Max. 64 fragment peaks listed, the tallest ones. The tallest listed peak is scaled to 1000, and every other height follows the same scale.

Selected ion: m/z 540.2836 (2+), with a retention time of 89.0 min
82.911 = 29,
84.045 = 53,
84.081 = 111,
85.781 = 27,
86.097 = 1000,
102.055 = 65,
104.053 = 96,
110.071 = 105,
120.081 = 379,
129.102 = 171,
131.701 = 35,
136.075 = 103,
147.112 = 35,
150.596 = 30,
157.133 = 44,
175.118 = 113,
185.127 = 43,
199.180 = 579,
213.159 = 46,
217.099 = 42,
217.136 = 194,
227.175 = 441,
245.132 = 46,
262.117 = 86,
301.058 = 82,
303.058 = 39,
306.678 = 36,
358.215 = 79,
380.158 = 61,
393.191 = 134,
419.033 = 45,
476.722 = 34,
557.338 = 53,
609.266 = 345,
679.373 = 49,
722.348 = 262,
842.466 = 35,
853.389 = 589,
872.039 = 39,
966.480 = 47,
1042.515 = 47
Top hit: LLMITDSMR
Confidence in the match: almost certain, 99%
Competing matches: none in contention
Modified residues: none
Elemental formula: C45H82N12O14S2
Calculated mass: 1078.5515 Da
Bond coverage: 6 of 8
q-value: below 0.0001
Source protein: N-acetylglucosamine-6-phosphate deacetylase (BATR1942_15410, A0ABM5M1L3)
Position in protein: 276-284
Precursor neutral mass: 1078.553 Da
Order taken from the database: T5-D6, S7-M8
Marked peaks:
imm L/I 86.10
y7 853.39
a2 199.18
b2 227.18
y5 609.27
y6 722.35
internal LM-CO 217.14
y3 393.19
y1 175.12
imm M 104.05
b3 358.22
y8 966.48
internal LM 245.13

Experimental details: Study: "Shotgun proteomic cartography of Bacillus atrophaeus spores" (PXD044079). The sample under study is from Bacillus atrophaeus ATCC 9372. Experimental condition: strain: ATCC 9372; material: spores; extract: SDS-PAGE single band, trypsin digest. Proteolytic enzyme: trypsin. Data were collected on Q Exactive HF.